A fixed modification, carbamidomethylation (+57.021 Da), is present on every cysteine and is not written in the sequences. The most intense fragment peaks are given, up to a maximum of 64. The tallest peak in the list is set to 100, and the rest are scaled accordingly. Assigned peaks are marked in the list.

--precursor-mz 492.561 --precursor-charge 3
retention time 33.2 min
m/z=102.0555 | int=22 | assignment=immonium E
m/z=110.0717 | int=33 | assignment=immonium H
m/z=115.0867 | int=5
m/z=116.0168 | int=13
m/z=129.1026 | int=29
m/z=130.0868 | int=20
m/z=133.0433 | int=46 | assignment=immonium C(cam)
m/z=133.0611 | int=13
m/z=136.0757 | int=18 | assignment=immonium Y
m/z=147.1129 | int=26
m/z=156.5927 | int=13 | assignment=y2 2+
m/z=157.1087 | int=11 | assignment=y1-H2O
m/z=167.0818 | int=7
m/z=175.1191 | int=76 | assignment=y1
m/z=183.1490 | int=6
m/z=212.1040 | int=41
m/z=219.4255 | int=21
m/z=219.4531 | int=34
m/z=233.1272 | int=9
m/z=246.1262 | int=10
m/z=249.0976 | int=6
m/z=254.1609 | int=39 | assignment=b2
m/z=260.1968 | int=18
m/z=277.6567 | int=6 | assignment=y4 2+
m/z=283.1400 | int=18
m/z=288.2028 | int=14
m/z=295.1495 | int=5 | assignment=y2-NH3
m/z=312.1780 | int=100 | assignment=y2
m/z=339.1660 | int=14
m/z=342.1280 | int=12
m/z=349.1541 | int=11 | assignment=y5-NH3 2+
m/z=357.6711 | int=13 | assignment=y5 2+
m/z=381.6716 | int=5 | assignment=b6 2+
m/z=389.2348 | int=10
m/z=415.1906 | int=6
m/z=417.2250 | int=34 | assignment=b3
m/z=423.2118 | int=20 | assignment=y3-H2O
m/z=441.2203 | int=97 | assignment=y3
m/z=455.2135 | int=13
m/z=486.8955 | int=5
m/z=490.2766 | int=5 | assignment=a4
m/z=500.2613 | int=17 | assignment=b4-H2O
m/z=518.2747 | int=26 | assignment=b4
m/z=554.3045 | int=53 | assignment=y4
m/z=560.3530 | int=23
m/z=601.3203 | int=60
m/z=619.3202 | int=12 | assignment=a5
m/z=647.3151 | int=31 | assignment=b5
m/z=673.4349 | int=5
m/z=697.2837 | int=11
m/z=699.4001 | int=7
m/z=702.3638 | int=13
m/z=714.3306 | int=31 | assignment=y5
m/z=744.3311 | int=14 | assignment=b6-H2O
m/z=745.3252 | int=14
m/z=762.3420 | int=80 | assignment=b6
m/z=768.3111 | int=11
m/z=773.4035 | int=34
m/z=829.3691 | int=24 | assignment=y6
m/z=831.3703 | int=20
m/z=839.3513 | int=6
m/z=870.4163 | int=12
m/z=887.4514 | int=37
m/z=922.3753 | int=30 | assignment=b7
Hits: {"RPYTEDCLEHR": 0.99}
Modifications: only the fixed ones
Formula: C61H94N20O21S
Calculated mass: 1474.6623 Da
Share of listed intensity explained: 59%
Cleavages seen: 9 of 10
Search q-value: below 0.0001
Stretches of unproven order: R1-P2

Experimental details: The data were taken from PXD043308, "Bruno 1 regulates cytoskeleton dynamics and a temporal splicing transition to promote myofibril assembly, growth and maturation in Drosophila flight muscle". Organism of origin: Drosophila melanogaster. Sample conditions: material: flight muscle. Peptides were produced with trypsin as the protease. MS instrument: Q Exactive HF | fragmentation: HCD.